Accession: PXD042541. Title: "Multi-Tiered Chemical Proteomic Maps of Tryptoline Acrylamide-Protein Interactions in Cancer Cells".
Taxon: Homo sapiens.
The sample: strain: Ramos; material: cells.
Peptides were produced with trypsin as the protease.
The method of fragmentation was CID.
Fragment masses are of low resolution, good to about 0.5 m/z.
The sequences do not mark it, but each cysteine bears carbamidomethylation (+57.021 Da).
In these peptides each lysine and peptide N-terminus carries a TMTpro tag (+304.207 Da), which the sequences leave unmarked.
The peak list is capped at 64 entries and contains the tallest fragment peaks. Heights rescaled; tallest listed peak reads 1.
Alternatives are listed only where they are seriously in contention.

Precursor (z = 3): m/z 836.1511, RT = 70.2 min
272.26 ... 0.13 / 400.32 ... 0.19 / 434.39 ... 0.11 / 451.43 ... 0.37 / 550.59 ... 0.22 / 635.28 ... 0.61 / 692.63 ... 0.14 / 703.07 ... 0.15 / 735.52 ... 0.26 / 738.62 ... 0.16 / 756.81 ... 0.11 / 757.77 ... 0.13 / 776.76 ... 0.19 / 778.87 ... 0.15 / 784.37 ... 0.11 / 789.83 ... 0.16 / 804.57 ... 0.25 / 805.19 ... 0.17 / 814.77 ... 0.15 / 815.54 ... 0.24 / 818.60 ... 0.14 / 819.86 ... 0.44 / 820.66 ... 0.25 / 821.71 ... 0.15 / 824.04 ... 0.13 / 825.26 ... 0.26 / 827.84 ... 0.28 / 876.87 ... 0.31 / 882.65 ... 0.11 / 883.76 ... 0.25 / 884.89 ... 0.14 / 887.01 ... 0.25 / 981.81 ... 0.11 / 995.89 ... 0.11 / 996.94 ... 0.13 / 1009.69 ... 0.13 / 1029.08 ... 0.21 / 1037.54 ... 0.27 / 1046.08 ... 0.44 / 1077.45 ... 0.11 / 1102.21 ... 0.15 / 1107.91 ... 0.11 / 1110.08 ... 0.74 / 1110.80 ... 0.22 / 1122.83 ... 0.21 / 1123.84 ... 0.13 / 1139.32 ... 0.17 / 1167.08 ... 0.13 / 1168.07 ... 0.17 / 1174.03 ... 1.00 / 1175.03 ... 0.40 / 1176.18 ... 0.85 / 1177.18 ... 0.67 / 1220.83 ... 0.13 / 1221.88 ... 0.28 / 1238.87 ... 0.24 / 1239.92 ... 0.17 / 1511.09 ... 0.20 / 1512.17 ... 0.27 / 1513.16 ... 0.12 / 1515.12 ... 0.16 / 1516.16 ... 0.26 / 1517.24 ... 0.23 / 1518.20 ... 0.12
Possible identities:
  EVSDFIQDSGQIKK: 99%
Formula: C93[13C]21H187N21[15N]6O34; Theoretical neutral mass: 2505.4260 Da; Precursor error: +2.2 ppm; Backbone bonds with an ion: 9 of 13; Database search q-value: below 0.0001; Protein match: Sperm-associated antigen 7 (SPAG7, O75391); Residues: 55-68; Taxon: Homo sapiens; Stretches of unproven order: V2-D4, S9-Q11
Labelled peaks: 434.39 (b1); 451.43 (y1); 635.28 (y6 2+); 692.63 (y7 2+); 735.52 (b4); 756.81 (y8 2+); 882.65 (b5); 883.76 (y2); 884.89 (y2 M+1); 887.01 (y10 2+); 996.94 (y3); 1037.54 (y13 2+); 1238.87 (b8); 1239.92 (b8 M+1); 1512.17 (y8); 1513.16 (y8 M+1)